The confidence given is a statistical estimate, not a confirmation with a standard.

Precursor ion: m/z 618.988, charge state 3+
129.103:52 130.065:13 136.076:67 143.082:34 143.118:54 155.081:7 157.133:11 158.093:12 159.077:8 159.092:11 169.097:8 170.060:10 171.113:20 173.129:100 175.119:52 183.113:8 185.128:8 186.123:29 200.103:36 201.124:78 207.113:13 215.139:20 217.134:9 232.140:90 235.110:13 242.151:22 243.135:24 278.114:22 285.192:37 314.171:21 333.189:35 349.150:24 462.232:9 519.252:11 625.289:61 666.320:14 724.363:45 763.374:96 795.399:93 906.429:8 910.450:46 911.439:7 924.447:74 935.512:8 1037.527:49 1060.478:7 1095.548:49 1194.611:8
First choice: AAGIAYNVGKFPFTAN[+0.9840]GR (high, 98%)
Elemental formula: C85H127N23O24 | Theoretical neutral mass: 1853.9424 Da | Share of listed intensity explained: 39% | Bond coverage: 9 of 17 | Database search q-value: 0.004 | Neutral mass: 1853.942 Da | Order not shown by the fragments: I4-V8, G9-K10, T14-N16
Explained peaks: imm(Y) = 136.076; b_2+ = 143.082; y_1-NH3+ = 158.093; y_1+ = 175.119; b_3+ = 200.103; y_2+ = 232.140; internal AGI = 242.151; internal VGK = 285.192; internal AYN = 349.150; internal IAYN = 462.232; y_5+ = 519.252; y_6+ = 666.320; y_7+ = 763.374; y_8+ = 910.450; y_10+ = 1095.548

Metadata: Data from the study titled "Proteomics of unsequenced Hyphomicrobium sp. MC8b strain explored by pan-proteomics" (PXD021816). The origin of the sample is Hyphomicrobium sp. MC8b. The sample: strain: MC8b; material: cells; medium: mineral minimal medium; time: exponential phase; genome: PRJEB40967. The digest was prepared with trypsin. Run on Q Exactive HF.